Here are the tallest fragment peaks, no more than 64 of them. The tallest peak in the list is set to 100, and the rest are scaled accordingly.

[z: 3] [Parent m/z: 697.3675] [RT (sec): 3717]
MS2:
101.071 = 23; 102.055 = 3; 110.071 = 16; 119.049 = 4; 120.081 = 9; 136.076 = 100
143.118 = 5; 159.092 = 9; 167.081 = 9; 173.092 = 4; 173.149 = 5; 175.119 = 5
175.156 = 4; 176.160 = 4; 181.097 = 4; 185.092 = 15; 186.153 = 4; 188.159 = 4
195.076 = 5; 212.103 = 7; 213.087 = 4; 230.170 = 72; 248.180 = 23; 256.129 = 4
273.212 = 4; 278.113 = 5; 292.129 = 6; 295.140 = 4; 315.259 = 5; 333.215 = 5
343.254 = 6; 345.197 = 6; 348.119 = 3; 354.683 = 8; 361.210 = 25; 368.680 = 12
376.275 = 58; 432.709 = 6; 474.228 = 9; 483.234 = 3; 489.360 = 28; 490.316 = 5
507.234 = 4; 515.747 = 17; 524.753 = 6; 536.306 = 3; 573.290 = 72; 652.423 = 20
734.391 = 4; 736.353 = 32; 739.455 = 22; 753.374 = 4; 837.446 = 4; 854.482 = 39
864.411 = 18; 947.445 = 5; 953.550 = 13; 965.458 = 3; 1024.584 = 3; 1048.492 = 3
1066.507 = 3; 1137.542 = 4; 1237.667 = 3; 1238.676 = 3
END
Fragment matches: 376.275 = y1 | 489.360 = y2 | 652.423 = y3 | 739.455 = y4 | 854.482 = y5 | 953.550 = y6 | 1024.584 = y7 | 361.210 = b1 | 573.290 = b3 | 736.353 = b4 | 864.411 = b5 | 965.458 = b6 | 1066.507 = b7 | 1137.542 = b8 | 947.445 = b6-H2O | 1048.492 = b7-H2O | 333.215 = a1 | 173.092 = int TA | 185.092 = int PD-CO | 213.087 = int PD | 292.129 = int YQ | 101.071 = imm(Q) | 136.076 = imm(Y) | 230.170 = cleaved tag
Shortlist: {"(+229.16)-MPDYQTTAVN(+0.98)SYLK(+229.16)": "99%"}
Mods: a TMT 6/10/11-plex tag on the N-terminus, deamidation on N10 and a TMT 6/10/11-plex tag on K14; Chemical formula: C88[13C]8H150N18[15N]2O29S; Theoretical neutral mass: 2089.0807 Da; Mass error: -0.0 ppm; Protein: Tripeptidyl-peptidase 1 (TPP1, A0A669D741); Measured neutral mass: 2089.081 Da; Order not shown by the fragments: P2-D3

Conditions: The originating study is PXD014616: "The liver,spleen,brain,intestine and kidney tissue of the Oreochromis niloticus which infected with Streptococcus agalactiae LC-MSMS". The biological material was derived from Oreochromis niloticus niloticus. Conditions of this sample: fraction: 10. Peptides were generated by digestion with trypsin. Recorded with HCD fragmentation (instrument: Q Exactive).